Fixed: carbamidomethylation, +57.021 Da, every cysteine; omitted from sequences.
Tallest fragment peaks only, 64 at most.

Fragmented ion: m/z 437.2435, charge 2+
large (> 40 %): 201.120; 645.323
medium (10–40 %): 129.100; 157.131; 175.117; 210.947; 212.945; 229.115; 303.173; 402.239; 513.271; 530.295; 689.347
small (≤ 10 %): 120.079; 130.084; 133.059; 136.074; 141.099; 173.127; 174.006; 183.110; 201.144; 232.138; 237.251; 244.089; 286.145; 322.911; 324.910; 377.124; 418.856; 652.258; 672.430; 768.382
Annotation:
- a2+, 173.127
- y1+, 175.117
- b2-H2O+, 183.110
- b2+, 201.120
- y2+, 232.138
- y3-NH3+, 286.145
- y3+, 303.173
- y4+, 402.239
Interpretation: ISSPSVAGR
Posterior probability: 0.55
Other possibilities: LASEAVQR (0.45)
Neutral mass: 872.472 Da

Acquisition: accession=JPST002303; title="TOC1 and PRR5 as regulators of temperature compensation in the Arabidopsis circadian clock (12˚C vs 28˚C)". Source species: Arabidopsis thaliana. For digestion, trypsin was used. How were the spectra acquired? On Orbitrap Exploris 480, using HCD.